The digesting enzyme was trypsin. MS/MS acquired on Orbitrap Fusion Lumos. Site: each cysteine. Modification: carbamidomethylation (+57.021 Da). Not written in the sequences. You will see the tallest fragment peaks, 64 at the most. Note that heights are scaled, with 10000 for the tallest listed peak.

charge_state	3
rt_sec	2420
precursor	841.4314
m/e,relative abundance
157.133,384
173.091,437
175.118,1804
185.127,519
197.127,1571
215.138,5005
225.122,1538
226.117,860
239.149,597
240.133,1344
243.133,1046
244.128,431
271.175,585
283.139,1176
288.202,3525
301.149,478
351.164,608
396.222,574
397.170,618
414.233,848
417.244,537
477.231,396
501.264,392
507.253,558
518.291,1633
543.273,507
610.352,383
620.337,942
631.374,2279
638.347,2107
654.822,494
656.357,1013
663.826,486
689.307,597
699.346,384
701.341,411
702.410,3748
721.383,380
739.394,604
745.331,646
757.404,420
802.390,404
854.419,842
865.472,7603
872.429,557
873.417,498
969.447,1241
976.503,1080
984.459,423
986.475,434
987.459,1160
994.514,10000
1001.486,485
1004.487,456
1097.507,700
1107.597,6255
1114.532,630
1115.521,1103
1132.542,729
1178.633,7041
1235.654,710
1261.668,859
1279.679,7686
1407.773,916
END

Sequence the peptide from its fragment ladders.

The precursor ion (m/z 841.4314, charge 3+) has a neutral mass of 2521.272 Da.

Series: y; read from: C-terminus; start: water plus a proton (19.018):
y1 175.118: +156.100 = R
y2 288.202: +113.084 = L/I
y3 417.244: +129.042 = E
y4 518.291: +101.047 = T
y5 631.374: +113.083 = L/I
y6 702.410: +71.036 = A
y7 865.472: +163.062 = Y
y8 994.514: +129.042 = E
y9 1107.597: +113.083 = L/I
y10 1178.633: +71.036 = A
y11 1279.679: +101.046 = T
y12 1407.773: +128.094 = K
Mass difference, last y ion to MH+: 1114.51 = a gap, not read here

Start at 1.007 (a proton) and follow the b series from the N-terminus:
b2 243.133: +242.126 = a gap, perhaps E + L/I, or K + N
b? 543.273: +300.140 = a gap, perhaps H + Y, or N + W
b? 656.357: +113.084 = L/I
b? 757.404: +101.047 = T
b? 872.429: +115.025 = D
b? 987.459: +115.030 = D
b? 1115.521: +128.062 = Q

The steps fix [242.126][300.140]LTDDQKTALEYALTELR, where a mass stands for residues that they leave open. I and L are not distinguished.

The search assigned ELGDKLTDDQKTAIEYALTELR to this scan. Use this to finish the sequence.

Gap 242.126 -> EL (242.127)
Gap 300.140 -> GDK (300.143)
Calculated mass 2521.291 Da; observed 2521.272 Da.

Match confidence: 99%
Ion assignments:
157.133: AI-CO internal
173.091: TA internal
175.118: y_1
185.127: AI internal
215.138: a_2
225.122: b_2-H2O
243.133: b_2
244.128: DK internal
271.175: y_2-NH3
288.202: y_2
301.149: GDK internal
397.170: b_4-H2O
414.233: LGDK internal
417.244: y_3
477.231: AIEY internal
501.264: y_4-NH3
518.291: y_4
543.273: b_5
631.374: y_5
638.347: b_6-H2O
656.357: b_6
663.826: b_12-H2O 2+
699.346: b_13-H2O 2+
702.410: y_6
739.394: b_7-H2O
757.404: b_7
854.419: b_8-H2O
865.472: y_7
872.429: b_8
969.447: b_9-H2O
976.503: y_8-H2O
987.459: b_9
994.514: y_8
1097.507: b_10-H2O
1107.597: y_9
1115.521: b_10
1178.633: y_10
1261.668: y_11-H2O
1279.679: y_11
1407.773: y_12